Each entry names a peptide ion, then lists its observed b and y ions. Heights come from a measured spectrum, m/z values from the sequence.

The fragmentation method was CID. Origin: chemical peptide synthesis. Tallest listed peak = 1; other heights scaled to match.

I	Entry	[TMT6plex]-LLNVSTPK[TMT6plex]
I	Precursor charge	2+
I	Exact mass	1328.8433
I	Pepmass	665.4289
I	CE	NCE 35
331.208, 0.01 "y(4)^2"; 343.254, 0.27 "b(1)"; 376.276, 0.34 "y(1)"; 456.338, 0.24 "b(2)"; 473.328, 1.00 "y(2)"; 570.381, 0.68 "b(3)"; 574.376, 0.14 "y(3)"; 661.408, 0.02 "y(4)";
669.450, 0.10 "b(4)"; 756.482, 0.16 "b(5)"; 760.477, 0.17 "y(5)"; 857.529, 0.34 "b(6)"; 874.520, 0.29 "y(6)"; 954.582, 0.15 "b(7)"; 987.604, 0.26 "y(7)"
END

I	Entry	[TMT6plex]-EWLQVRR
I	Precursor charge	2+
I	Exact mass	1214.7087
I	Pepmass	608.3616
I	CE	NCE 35
175.119, 0.13 "y(1)"; 331.220, 0.05 "y(2)"; 359.213, 0.20 "b(1)"; 429.259, 0.10 "y(6)^2"; 430.288, 0.02 "y(3)"; 521.306, 0.18 "b(6)^2"; 545.292, 0.06 "b(2)"; 558.347, 0.08 "y(4)";
658.376, 0.04 "b(3)"; 671.431, 0.03 "y(5)"; 786.435, 0.06 "b(4)"; 857.510, 0.19 "y(6)"; 885.503, 0.10 "b(5)"; 1041.604, 1.00 "b(6)"
END

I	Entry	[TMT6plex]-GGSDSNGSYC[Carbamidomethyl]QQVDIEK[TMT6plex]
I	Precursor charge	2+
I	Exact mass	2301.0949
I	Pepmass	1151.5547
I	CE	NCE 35
376.276, 0.43 "y(1)"; 431.245, 0.02 "b(3)"; 505.318, 0.19 "y(2)"; 546.272, 0.97 "b(4)"; 618.402, 1.00 "y(3)"; 624.826, 0.04 "y(8)^2"; 633.304, 0.09 "b(5)"; 733.429, 0.34 "y(4)";
747.347, 0.30 "b(6)"; 778.385, 0.04 "y(11)^2"; 804.369, 0.09 "b(7)"; 832.498, 0.26 "y(5)"; 878.922, 0.07 "y(13)^2"; 891.401, 0.15 "b(8)"; 936.436, 0.06 "y(14)^2"; 960.556, 0.18 "y(6)";
1008.463, 0.02 "y(16)^2"; 1054.464, 0.33 "b(9)"; 1088.615, 0.15 "y(7)"; 1214.495, 0.07 "b(10)"; 1248.646, 0.27 "y(8)"; 1342.553, 0.26 "b(11)"; 1411.709, 0.13 "y(9)"; 1470.612, 0.30 "b(12)";
1498.741, 0.09 "y(10)"; 1555.762, 0.24 "y(11)"; 1569.680, 0.31 "b(13)"; 1669.805, 0.06 "y(12)"; 1684.707, 0.90 "b(14)"; 1756.837, 0.49 "y(13)"; 1797.791, 0.16 "b(15)"; 1871.864, 0.07 "y(14)";
1926.834, 0.29 "b(16)"
END

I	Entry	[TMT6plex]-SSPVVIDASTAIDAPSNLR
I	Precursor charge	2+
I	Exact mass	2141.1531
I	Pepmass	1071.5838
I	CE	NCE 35
317.202, 0.02 "b(1)"; 404.234, 0.07 "b(2)"; 489.278, 0.01 "y(4)"; 572.801, 0.02 "y(11)^2"; 586.331, 0.09 "y(5)"; 600.355, 0.14 "b(4)"; 657.368, 1.00 "y(6)"; 699.424, 0.20 "b(5)";
772.395, 0.09 "y(7)"; 812.508, 0.12 "b(6)"; 885.479, 0.04 "y(8)"; 927.535, 0.45 "b(7)"; 956.516, 0.06 "y(9)"; 998.572, 0.07 "b(8)"; 1057.564, 0.03 "y(10)"; 1085.604, 0.03 "b(9)";
1144.596, 0.07 "y(11)"; 1186.652, 0.03 "b(10)"; 1215.633, 0.38 "y(12)"; 1257.689, 0.06 "b(11)"; 1330.660, 0.14 "y(13)"; 1370.773, 0.07 "b(12)"; 1443.744, 0.14 "y(14)"; 1485.800, 0.60 "b(13)";
1542.812, 0.07 "y(15)"; 1556.837, 0.08 "b(14)"; 1738.933, 0.10 "y(17)"; 1740.922, 0.04 "b(16)"; 1825.965, 0.03 "y(18)"; 1968.049, 0.01 "b(18)"
END

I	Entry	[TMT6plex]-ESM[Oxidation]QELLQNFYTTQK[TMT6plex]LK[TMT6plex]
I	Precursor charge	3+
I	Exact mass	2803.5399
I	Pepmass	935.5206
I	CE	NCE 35
376.276, 1.00 "y(1)"; 489.360, 0.50 "y(2)"; 588.889, 0.50 "y(6)^2"; 670.421, 0.50 "y(7)^2"; 743.955, 0.50 "y(8)^2"; 800.977, 0.50 "y(9)^2"; 846.618, 1.00 "y(3)"; 850.381, 0.50 "b(5)";
865.006, 0.50 "y(10)^2"; 963.465, 1.00 "b(6)"; 978.090, 0.50 "y(12)^2"; 1075.724, 1.00 "y(5)"; 1076.550, 1.00 "b(7)"; 1158.601, 1.00 "b(15)^2"; 1176.772, 1.00 "y(6)"; 1215.143, 1.00 "b(16)^2";
1223.674, 0.50 "y(16)^2"; 1339.835, 1.00 "y(7)"
END

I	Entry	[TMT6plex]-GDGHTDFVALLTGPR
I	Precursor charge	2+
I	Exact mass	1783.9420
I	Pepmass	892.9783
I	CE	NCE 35
287.192, 0.04 "b(1)"; 329.193, 0.05 "y(3)"; 402.219, 0.47 "b(2)"; 413.761, 0.03 "y(8)^2"; 430.241, 0.06 "y(4)"; 459.240, 0.09 "b(3)"; 480.225, 0.10 "b(7)^2"; 529.759, 0.09 "b(8)^2";
543.325, 0.06 "y(5)"; 565.277, 0.25 "b(9)^2"; 596.299, 0.12 "b(4)"; 621.819, 0.01 "b(10)^2"; 656.409, 0.08 "y(6)"; 663.862, 0.02 "y(12)^2"; 678.361, 0.01 "b(11)^2"; 692.373, 0.01 "y(13)^2";
697.347, 0.04 "b(5)"; 727.446, 0.19 "y(7)"; 728.885, 0.08 "b(12)^2"; 749.886, 0.02 "y(14)^2"; 757.396, 0.01 "b(13)^2"; 805.922, 0.06 "b(14)^2"; 812.374, 0.80 "b(6)"; 826.515, 0.12 "y(8)";
959.442, 0.09 "b(7)"; 973.583, 1.00 "y(9)"; 1058.510, 0.14 "b(8)"; 1088.610, 0.20 "y(10)"; 1129.548, 0.12 "b(9)"; 1189.658, 0.25 "y(11)"; 1242.632, 0.12 "b(10)"; 1326.716, 0.10 "y(12)";
1355.716, 0.08 "b(11)"; 1383.738, 0.51 "y(13)"; 1456.763, 0.05 "b(12)"; 1498.765, 0.04 "y(14)"; 1513.785, 0.01 "b(13)"; 1610.838, 0.05 "b(14)"
END

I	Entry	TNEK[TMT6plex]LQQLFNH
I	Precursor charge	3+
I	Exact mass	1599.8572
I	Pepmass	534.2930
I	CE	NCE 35
156.077, 0.35 "y(1)"; 216.098, 0.11 "b(2)"; 270.120, 0.11 "y(2)"; 345.140, 0.13 "b(3)"; 351.703, 0.52 "b(4)^2"; 393.698, 0.11 "y(6)^2"; 408.245, 0.41 "b(5)^2"; 417.188, 0.41 "y(3)";
450.240, 0.35 "y(7)^2"; 472.274, 0.74 "b(6)^2"; 592.845, 0.37 "b(8)^2"; 628.869, 0.72 "y(8)^2"; 658.331, 0.85 "y(5)"; 666.380, 0.31 "b(9)^2"; 693.391, 0.57 "y(9)^2"; 702.398, 0.17 "b(4)";
723.401, 1.00 "b(10)^2"; 750.412, 0.04 "y(10)^2"; 786.389, 0.39 "y(6)"; 815.482, 0.11 "b(5)"; 899.473, 0.19 "y(7)"; 943.541, 0.04 "b(6)"
END

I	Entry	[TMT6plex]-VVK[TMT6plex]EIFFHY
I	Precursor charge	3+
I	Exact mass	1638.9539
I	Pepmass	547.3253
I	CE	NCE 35
319.140, 0.06 "y(2)"; 457.807, 0.05 "b(4)^2"; 466.208, 0.02 "y(3)"; 514.349, 0.04 "b(5)^2"; 587.884, 0.34 "b(6)^2"; 661.418, 1.00 "b(7)^2"; 729.947, 0.06 "b(8)^2"; 914.608, 0.01 "b(4)"
END

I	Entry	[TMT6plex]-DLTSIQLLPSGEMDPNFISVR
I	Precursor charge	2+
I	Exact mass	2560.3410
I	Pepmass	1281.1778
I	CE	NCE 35
458.281, 0.03 "b(2)"; 474.303, 0.01 "y(4)"; 559.329, 0.05 "b(3)"; 621.372, 0.01 "y(5)"; 646.361, 0.08 "b(4)"; 759.445, 0.11 "b(5)"; 832.468, 1.00 "y(7)"; 887.504, 0.29 "b(6)";
947.495, 0.02 "y(8)"; 1000.588, 0.47 "b(7)"; 1002.017, 0.01 "y(18)^2"; 1078.535, 0.04 "y(9)"; 1113.672, 0.62 "b(8)"; 1207.578, 0.02 "y(10)"; 1264.599, 0.02 "y(11)"; 1351.631, 0.03 "y(12)";
1448.684, 0.69 "y(13)"; 1483.821, 0.02 "b(12)"; 1561.768, 0.14 "y(14)"; 1614.861, 0.01 "b(13)"; 1674.852, 0.06 "y(15)"; 1729.888, 0.32 "b(14)"; 1802.911, 0.05 "y(16)"; 1915.995, 0.02 "y(17)"
END

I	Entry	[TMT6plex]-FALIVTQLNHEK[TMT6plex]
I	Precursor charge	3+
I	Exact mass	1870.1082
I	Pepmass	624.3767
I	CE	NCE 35
321.692, 0.36 "y(3)^2"; 376.276, 0.64 "y(1)"; 377.239, 0.19 "b(1)"; 378.714, 0.19 "y(4)^2"; 435.256, 0.14 "y(5)^2"; 448.276, 0.11 "b(2)"; 499.285, 0.05 "y(6)^2"; 505.318, 0.92 "y(2)";
549.809, 0.16 "y(7)^2"; 561.360, 0.44 "b(3)"; 599.343, 0.07 "y(8)^2"; 642.377, 0.60 "y(3)"; 655.885, 0.06 "y(9)^2"; 674.444, 1.00 "b(4)"; 683.906, 0.35 "b(10)^2"; 712.427, 0.08 "y(10)^2";
748.427, 0.35 "b(11)^2"; 756.420, 0.70 "y(4)"; 773.512, 0.71 "b(5)"; 869.504, 0.23 "y(5)"; 874.560, 0.23 "b(6)"; 997.563, 0.04 "y(6)"; 1002.619, 0.23 "b(7)"; 1098.610, 0.07 "y(7)";
1115.703, 0.15 "b(8)"; 1197.679, 0.02 "y(8)"; 1229.745, 0.15 "b(9)"
END